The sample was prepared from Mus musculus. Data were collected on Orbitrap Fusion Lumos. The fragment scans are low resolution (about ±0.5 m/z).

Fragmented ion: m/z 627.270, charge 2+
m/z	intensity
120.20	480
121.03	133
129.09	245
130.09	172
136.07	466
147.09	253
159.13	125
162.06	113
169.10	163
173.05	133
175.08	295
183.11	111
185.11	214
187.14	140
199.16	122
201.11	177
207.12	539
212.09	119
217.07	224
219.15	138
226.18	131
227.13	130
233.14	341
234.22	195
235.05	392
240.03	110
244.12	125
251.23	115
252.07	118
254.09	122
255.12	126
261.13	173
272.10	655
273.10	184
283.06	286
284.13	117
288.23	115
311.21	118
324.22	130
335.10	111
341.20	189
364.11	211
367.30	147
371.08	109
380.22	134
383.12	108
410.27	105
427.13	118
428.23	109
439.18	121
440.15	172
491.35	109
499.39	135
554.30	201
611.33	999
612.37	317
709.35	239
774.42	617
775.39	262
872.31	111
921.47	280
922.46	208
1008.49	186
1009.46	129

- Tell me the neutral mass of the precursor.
  Mass (neutral) 1252.525 Da, computed as (m/z − 1.00728) × 2.

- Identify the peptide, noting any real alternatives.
  FSFYGNVS[Phospho]PR 99%

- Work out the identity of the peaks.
  * 136.07 = immonium Y
* 175.08 = y1
* 207.12 = a2
* 217.07 = b2-H2O
* 235.05 = b2
* 254.09 = y2-H2O
* 255.12 = y2-NH3
* 272.10 = y2
* 341.20 = y3-H3PO4
* 364.11 = b3-H2O
* 439.18 = y3
* 440.15 = y4-H3PO4
* 554.30 = y5-H3PO4
* 611.33 = y6-H3PO4
* 612.37 = y6-H3PO4 M+1
* 709.35 = y6
* 774.42 = y7-H3PO4
* 775.39 = y7-H3PO4 M+1
* 872.31 = y7
* 921.47 = y8-H3PO4
* 922.46 = y8-H3PO4 M+1
* 1008.49 = y9-H3PO4
* 1009.46 = y9-H3PO4 M+1

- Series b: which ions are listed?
  b2.

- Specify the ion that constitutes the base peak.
  m/z 611.33 = y6-H3PO4; the last 6 residues (GNVSPR), charge 1+ after loss of phosphoric acid.

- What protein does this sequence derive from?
  Signal-induced proliferation-associated 1-like protein 2 (Sipa1l2, Q80TE4), residues 1471 to 1480.

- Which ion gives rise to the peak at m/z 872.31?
  Assignment for m/z 872.31: y7, i.e. the last 7 residues (YGNVSPR), charge 1+.